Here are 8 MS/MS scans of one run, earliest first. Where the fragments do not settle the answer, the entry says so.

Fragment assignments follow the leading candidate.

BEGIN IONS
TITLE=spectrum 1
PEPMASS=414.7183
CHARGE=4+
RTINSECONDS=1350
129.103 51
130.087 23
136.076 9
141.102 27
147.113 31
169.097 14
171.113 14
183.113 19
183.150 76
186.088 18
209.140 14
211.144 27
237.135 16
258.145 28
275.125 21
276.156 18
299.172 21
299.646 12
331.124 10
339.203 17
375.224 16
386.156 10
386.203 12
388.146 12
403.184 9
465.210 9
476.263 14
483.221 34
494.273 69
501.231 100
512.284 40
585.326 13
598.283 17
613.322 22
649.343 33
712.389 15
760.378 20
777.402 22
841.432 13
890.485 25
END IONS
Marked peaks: [(147.11, "y1 +K"), (276.16, "y2 +E"), (375.22, "y3 +V"), (512.28, "y4 +H"), (649.34, "y5 +H"), (777.40, "y6 +Q"), (890.49, "y7 +L"), (494.27, "y8²⁺ +P"), (171.11, "b2 +LG"), (299.17, "b3 +Q"), (386.20, "b4 +S"), (501.23, "b5 +D"), (598.28, "b6 +P"), (129.10, "y1-H2O"), (130.09, "y1-NH3"), (258.15, "y2-H2O"), (760.38, "y6-NH3"), (483.22, "b5-H2O"), (141.10, "internal PA-CO"), (169.10, "internal PA"), (183.15, "internal PL-CO"), (186.09, "internal GQ"), (209.14, "internal HV-CO"), (211.14, "internal PL"), (237.14, "internal HV"), (275.13, "internal HH"), (331.12, "internal QSD"), (339.20, "internal PLQ"), (388.15, "internal GQSD"), (403.18, "internal QHH"), (476.26, "internal PLQH"), (613.32, "internal PLQHH"), (712.39, "internal PLQHHV")]
Candidates, best first:
#1 LGQSDPAPLQHHVEK: high, 99%
Modifications: none; Formula: C72H114N22O23; Monoisotopic mass: 1654.8427 Da; Precursor mass error: +0.8 ppm; Share of listed intensity explained: 91%; Backbone bonds with an ion: 13 of 14; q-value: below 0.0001

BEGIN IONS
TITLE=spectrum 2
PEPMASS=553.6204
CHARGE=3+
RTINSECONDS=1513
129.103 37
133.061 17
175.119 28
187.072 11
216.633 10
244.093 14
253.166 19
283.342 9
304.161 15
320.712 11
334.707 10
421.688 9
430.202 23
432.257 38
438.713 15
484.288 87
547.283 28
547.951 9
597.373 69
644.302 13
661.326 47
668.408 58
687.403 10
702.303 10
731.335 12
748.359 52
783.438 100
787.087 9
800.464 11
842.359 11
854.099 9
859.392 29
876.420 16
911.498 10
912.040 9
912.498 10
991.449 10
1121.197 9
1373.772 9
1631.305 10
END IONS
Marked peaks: [(175.12, "y1 +R"), (304.16, "y2 +E"), (432.26, "y3 +K"), (216.63, "y3²⁺"), (547.28, "y4 +D"), (661.33, "y5 +N"), (748.36, "y6 +S"), (876.42, "y7 +Q"), (438.71, "y7²⁺"), (991.45, "y8 +D"), (484.29, "b4"), (597.37, "b5 +I"), (668.41, "b6 +A"), (334.71, "b6²⁺"), (783.44, "b7 +D"), (911.50, "b8 +Q"), (644.30, "y5-NH3"), (731.34, "y6-NH3"), (859.39, "y7-NH3"), (430.20, "y7-NH3²⁺"), (253.17, "b2-NH3"), (547.95, "precursor-NH3³⁺"), (187.07, "internal AD"), (244.09, "internal DQ"), (912.50, "b8+i")]
Candidates, best first:
#1 IRVDIADQSNDKER: high, 99%
Modifications: none; Formula: C67H115N23O26; Monoisotopic mass: 1657.8384 Da; Precursor mass error: +0.6 ppm; Share of listed intensity explained: 80%; Backbone bonds with an ion: 10 of 13; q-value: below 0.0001

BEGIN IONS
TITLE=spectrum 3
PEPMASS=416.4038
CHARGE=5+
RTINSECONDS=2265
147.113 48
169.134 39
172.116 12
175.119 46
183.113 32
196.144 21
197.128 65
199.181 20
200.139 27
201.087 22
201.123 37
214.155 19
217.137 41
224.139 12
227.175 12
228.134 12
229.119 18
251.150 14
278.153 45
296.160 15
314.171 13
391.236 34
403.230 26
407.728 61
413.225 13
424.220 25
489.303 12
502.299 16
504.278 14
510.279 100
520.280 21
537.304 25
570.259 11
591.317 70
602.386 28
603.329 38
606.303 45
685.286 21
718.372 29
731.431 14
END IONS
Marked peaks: [(175.12, "y1 +R"), (413.23, "y3 +TH"), (510.28, "y4 +P"), (228.13, "b2 +LN"), (403.23, "y7-NH3²⁺"), (200.14, "a2")]
Candidates, best first:
#1 LNAMYDHTM(+15.99)YALKPTHR: low, 50%
#2 LNAM(+15.99)YDHTMYALKPTHR: low, 40%
The peaks do not settle the modification site.
Protein: Flavin-containing monooxygenase (LOC127350568, A0A8C4DID8)

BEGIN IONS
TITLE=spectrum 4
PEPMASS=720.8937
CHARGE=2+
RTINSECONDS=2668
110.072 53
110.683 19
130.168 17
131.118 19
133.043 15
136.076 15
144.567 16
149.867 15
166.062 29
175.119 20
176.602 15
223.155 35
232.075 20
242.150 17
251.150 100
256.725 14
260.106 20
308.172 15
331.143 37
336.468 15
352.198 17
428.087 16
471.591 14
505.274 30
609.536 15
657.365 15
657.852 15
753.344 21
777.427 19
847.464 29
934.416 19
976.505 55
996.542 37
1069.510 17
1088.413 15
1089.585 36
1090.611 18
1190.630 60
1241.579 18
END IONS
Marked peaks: [(175.12, "y1 +R"), (847.46, "y8"), (976.51, "y9 +E"), (1089.59, "y10 +L"), (1190.63, "y11 +T"), (251.15, "b2 +LH"), (352.20, "b3 +T"), (223.16, "a2"), (110.07, "imm(H)")]
Candidates, best first:
#1 LHTLEALTASQTR: fairly high, 90%
Modifications: none; Formula: C61H105N19O21; Monoisotopic mass: 1439.7732 Da; Precursor mass error: -0.3 ppm; Share of listed intensity explained: 42%; Backbone bonds with an ion: 5 of 12; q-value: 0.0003; Protein: Acyl-CoA-binding domain-containing protein 5 (ACBD5A, E6ZJB2)

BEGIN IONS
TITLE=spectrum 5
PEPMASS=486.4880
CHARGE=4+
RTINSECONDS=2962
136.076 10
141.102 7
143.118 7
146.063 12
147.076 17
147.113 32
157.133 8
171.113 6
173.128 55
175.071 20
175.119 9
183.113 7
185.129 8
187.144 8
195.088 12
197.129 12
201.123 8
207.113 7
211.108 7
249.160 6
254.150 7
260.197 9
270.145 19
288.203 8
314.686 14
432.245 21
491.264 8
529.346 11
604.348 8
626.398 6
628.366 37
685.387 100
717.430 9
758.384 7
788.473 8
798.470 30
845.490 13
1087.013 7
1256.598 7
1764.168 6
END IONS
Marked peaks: [(147.11, "y1 +K"), (260.20, "y2 +L"), (491.26, "y4 +C(+57.02)A"), (604.35, "y5 +I"), (717.43, "y6 +L"), (788.47, "y7 +A"), (845.49, "y8 +G")]
Candidates, best first:
#1 MSISGHSM(+15.99)GGHGALIC(+57.02)ALK: low, 60%
#2 M(+15.99)SISGHSMGGHGALIC(+57.02)ALK: very low, 30%
The peaks do not settle the modification site.
Protein: S-formylglutathione hydrolase (esd, A0A8P4K8E5)

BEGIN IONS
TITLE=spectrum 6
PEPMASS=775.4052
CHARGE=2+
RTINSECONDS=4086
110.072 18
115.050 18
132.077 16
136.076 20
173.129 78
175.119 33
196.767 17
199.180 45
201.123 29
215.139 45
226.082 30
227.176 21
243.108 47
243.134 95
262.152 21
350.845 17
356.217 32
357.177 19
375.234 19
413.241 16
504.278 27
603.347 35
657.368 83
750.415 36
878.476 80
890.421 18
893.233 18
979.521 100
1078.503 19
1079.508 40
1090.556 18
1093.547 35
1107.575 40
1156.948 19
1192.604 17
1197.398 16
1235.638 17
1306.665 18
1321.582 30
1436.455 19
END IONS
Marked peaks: [(175.12, "y1 +R"), (262.15, "y2 +S"), (375.23, "y3 +I"), (504.28, "y4 +E"), (603.35, "y5 +V"), (750.42, "y6 +F"), (878.48, "y8 +GA"), (979.52, "y9 +T"), (1107.58, "y10 +Q"), (1235.64, "y11 +Q"), (201.12, "b2 +SI"), (1090.56, "y10-NH3"), (173.13, "a2"), (215.14, "internal EI-CO"), (243.11, "internal NQ"), (243.13, "internal EI")]
Candidates, best first:
#1 SINQQTGAFVEISR: high, 99%
Modifications: none; Formula: C66H108N20O23; Monoisotopic mass: 1548.7896 Da; Precursor mass error: +4.0 ppm; Share of listed intensity explained: 55%; Backbone bonds with an ion: 11 of 13; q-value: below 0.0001

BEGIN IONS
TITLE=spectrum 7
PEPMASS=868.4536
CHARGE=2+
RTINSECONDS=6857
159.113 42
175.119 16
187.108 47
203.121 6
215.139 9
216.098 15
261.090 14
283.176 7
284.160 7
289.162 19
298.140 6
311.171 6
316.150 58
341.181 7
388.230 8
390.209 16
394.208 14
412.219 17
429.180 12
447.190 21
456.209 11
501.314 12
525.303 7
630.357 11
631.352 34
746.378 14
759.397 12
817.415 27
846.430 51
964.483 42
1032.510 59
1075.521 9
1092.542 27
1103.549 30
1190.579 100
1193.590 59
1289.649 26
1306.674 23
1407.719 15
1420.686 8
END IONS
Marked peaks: [(175.12, "y1 +R"), (289.16, "y2 +N"), (390.21, "y3 +T"), (631.35, "y5 +QI"), (746.38, "y6 +D"), (817.42, "y7 +A"), (964.48, "y8 +F"), (1092.54, "y9 +Q"), (1193.59, "y10 +T"), (1306.67, "y11 +L"), (1407.72, "y12 +T"), (216.10, "b3 +AGS"), (1075.52, "y9-NH3"), (1289.65, "y11-NH3"), (311.17, "b4-H2O"), (412.22, "b5-H2O"), (525.30, "b6-H2O"), (215.14, "internal LT")]
Candidates, best first:
#1 AGSLTLTQFADQITNR: high, 99%
Modifications: none; Formula: C74H122N22O26; Monoisotopic mass: 1734.8901 Da; Precursor mass error: +1.5 ppm; Share of listed intensity explained: 41%; Backbone bonds with an ion: 12 of 15; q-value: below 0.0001; Protein: Desmoplakin a (LOC127373778, A0A8C4HWH1)

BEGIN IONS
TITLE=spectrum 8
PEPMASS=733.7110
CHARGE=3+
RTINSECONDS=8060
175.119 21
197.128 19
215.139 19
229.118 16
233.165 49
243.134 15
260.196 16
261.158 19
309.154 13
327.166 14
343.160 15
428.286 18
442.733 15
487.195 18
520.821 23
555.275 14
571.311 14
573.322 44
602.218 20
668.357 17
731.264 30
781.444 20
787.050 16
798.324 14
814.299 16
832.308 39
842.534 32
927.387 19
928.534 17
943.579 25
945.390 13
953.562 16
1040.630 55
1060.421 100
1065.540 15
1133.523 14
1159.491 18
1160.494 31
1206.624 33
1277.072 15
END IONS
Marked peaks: [(260.20, "y2 +IK"), (842.53, "y7"), (943.58, "y8 +T"), (1040.63, "y9 +P"), (520.82, "y9²⁺"), (487.20, "b4"), (602.22, "b5 +D"), (731.26, "b6 +E"), (832.31, "b7 +T"), (945.39, "b8 +L"), (1060.42, "b9 +D"), (1159.49, "b10 +V"), (814.30, "b7-H2O"), (927.39, "b8-H2O"), (197.13, "internal VP"), (215.14, "internal TL"), (229.12, "internal LD"), (243.13, "internal EL"), (309.15, "internal PTQ-H2O"), (327.17, "internal PTQ"), (555.28, "internal PTQVE"), (668.36, "internal PTQVEL")]
Candidates, best first:
#1 DFSHDETLDVPTQVELLIK: high, 99%
Modifications: none; Formula: C98H155N23O34; Monoisotopic mass: 2198.1107 Da; Precursor mass error: +0.2 ppm; Share of listed intensity explained: 59%; Backbone bonds with an ion: 10 of 18; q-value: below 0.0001; Protein: non-specific serine/threonine protein kinase (A0A8C4HK01)

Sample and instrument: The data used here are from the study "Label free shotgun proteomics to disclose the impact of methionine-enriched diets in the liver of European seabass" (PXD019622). The analysed material came from Dicentrarchus labrax. Sample details: material: liver; time: 85 days of feeding. Proteins were subjected to digestion with trypsin. MS/MS acquired on Q Exactive.